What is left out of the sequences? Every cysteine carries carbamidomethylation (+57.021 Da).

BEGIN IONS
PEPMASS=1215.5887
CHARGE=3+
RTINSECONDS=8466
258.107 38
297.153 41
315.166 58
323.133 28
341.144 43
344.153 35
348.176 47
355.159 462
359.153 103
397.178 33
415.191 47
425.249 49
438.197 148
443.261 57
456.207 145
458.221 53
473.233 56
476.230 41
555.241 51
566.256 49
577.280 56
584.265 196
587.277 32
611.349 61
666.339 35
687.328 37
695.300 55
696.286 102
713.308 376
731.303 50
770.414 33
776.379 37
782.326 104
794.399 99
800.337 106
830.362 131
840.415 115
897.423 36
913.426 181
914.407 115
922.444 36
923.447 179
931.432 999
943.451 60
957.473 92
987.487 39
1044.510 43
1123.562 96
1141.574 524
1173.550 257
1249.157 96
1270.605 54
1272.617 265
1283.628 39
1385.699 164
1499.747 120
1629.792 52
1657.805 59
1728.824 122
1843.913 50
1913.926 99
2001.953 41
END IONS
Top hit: VGGTKPAGGDFGEVLNSAANASATTTEPLPEQTQESL
How sure: very high
Modified residues: none | Calculated mass: 3643.7489 Da | Matched intensity: 76% | Backbone bonds with an ion: 19 of 36 | Observed mass: 3643.744 Da | Order taken from the database: V1-T4, P6-A7, G8-D10, S17-A18, N20-A21, S22-T26, P28-L29, P30-Q32, E35-L37
Ions assigned: y_8 (931.432), y_10 (1141.574), int(PEQ) (355.159), int(PEQTQE) (713.308), b_14 (1272.617), b_13 (1173.550), int(PEQTQ) (584.265), y_8-H2O (913.426), b_15 (1385.699), int(PEQT) (456.207), b_19 (1728.824), b_16 (1499.747), b_10 (840.415), y_8-NH3 (914.407), int(EQT) (359.153), b_21 (1913.926), y_10-H2O (1123.562), b_21^2 (957.473), b_7 (611.349), b_18 (1657.805), b_4 (315.166), b_5 (443.261), y_5 (577.280), y_11 (1270.605), y_4-H2O (458.221), b_5-H2O (425.249), y_3 (348.176), int(EQT-H2O) (341.144), b_12 (1044.510), y_4 (476.230), b_4-H2O (297.153), b_11 (987.487), int(EQ) (258.107), y_6-H2O (687.328), int(NSAA) (344.153), int(PLPEQT) (666.339), b_13^2 (587.277)

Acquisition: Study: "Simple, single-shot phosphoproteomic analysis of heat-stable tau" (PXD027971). Organisms in this study: Macaca mulatta and Rattus norvegicus. Experimental condition: material: dorsolateral prefrontal cortex; time: 7 years of age; age group: young; extract: heat-stable fraction, total lysate (unenriched). Peptides were produced with trypsin as the protease. Instrument: Q Exactive.